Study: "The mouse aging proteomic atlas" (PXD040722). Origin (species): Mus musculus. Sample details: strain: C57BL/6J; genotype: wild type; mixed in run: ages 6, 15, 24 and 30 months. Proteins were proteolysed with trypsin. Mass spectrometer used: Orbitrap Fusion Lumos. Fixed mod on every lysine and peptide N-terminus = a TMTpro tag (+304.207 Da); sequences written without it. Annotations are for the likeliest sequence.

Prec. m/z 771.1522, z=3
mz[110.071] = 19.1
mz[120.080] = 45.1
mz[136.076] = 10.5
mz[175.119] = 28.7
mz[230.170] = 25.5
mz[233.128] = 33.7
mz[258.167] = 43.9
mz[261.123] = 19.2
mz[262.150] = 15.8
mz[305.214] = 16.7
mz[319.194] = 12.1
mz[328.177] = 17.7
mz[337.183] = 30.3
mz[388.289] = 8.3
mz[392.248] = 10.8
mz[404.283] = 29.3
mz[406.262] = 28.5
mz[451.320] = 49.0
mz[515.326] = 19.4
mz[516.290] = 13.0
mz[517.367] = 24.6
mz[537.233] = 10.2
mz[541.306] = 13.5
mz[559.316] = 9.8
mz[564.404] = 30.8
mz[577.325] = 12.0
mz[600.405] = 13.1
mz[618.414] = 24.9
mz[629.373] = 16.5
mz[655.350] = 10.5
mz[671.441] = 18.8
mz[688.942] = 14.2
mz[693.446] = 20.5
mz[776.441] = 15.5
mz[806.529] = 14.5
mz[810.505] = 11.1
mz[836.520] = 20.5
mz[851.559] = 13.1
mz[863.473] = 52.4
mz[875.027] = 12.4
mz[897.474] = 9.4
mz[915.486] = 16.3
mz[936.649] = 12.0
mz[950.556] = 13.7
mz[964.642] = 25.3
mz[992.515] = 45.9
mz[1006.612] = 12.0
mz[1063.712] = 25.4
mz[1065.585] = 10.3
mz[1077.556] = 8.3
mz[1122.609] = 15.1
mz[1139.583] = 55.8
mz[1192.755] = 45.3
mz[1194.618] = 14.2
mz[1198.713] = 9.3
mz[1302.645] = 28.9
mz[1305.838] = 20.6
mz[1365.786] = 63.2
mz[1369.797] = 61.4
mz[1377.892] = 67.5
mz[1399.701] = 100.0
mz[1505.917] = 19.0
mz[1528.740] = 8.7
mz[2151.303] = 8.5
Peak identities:
451.320: y1+ +K
564.404: y2+ +L
693.446: y3+ +E
806.529: y4+ +L
1006.612: y6+ +AE
851.559: b2+ +KN
964.642: b3+ +L
1063.712: b4+ +V
1192.755: b5+ +E
1305.838: b6+ +L
688.942: b7++ +A
1505.917: b8+ +E
936.649: a3+
305.214: cleaved tag
Best match: KNLVELAELELK (confidence 0.99)
Modifications: only the fixed ones | Chemical formula: C87[13C]21H186N18[15N]6O29 | Mass error: +0.2 ppm | Explained intensity: 21% | Bond coverage: 10 of 11 | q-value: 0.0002 | Source protein: Sorting nexin-6 (Snx6, Q6P8X1) | Organism: Mus musculus | Measured neutral mass: 2310.435 Da | Residues whose order the peaks leave open: K1-N2